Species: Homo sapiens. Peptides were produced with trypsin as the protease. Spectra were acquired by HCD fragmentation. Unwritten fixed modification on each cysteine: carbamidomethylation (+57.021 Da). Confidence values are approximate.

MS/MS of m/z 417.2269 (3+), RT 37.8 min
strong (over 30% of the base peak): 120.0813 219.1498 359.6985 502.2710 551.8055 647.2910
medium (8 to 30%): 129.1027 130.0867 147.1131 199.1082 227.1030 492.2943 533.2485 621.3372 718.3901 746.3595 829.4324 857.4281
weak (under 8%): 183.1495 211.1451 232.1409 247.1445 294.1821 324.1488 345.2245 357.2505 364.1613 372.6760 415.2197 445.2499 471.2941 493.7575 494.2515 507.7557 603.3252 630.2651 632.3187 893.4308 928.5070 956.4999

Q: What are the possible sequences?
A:
1. FVNFRDNPLK [0.99]

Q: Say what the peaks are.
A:
y1: 147.11
y3: 357.25
y4: 471.29
y7^2: 445.25
y8^2: 502.27
y9^2: 551.81
b2: 247.14
b7: 893.43
y1-H2O: 129.10
y1-NH3: 130.09
y8-NH3^2: 493.76
a2: 219.15
internal NFRD: 533.25
imm. F: 120.08
Likely also present: IPEFIGR/2 at m/z 416.24, with b2 211.15, y2 232.14, y3 345.22, y4 492.29, y5 621.34, y6 718.39